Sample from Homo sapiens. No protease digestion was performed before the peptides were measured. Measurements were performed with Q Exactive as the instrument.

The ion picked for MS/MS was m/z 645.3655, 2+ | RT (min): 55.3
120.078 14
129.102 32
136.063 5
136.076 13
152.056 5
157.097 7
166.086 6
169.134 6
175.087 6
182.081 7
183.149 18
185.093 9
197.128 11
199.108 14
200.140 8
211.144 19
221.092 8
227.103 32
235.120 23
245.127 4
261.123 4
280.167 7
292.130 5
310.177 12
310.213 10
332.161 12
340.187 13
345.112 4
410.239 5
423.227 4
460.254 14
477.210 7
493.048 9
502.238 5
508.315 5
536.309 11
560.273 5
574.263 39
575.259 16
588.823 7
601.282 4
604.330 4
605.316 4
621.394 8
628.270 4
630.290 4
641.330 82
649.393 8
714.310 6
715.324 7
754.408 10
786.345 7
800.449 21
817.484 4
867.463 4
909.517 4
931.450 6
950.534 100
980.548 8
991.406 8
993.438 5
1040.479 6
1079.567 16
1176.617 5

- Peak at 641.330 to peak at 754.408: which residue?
  Taking the difference yields 113.078, in agreement with leucine or isoleucine (L/I), residue mass 113.084.

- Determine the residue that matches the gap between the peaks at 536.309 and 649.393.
  Spacing 113.084 -> leucine or isoleucine (L/I), residue mass 113.084.

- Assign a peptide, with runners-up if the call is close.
  LPEPVIPYAKY
Posterior probability: 0.99

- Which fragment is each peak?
  950.534 = y8, 641.330 = y5, 227.103 = int PE, 211.144 = b2, 183.149 = a2, 199.108 = int PE-CO, 460.254 = int PYAK, 340.187 = b3, 136.076 = Y immonium, 310.177 = y2, 332.161 = int PYA, 197.128 = int PV, 536.309 = b5, 754.408 = y6, 310.213 = int PVI, 649.393 = b6, 200.140 = int AK, 621.394 = a6, 980.548 = b9, 588.823 = y10^2, 182.081 = y1, 169.134 = int PV-CO, 508.315 = a5, 909.517 = b8, 423.227 = int PEPV, 261.123 = int PY

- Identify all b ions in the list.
  b2, b3, b5, b6, b8 and b9.

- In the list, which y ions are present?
  y1, y2, y5, y6, y8 and y10.

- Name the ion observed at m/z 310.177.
  The signal at m/z 310.177 corresponds to y2, namely the last 2 residues (KY), charge 1+.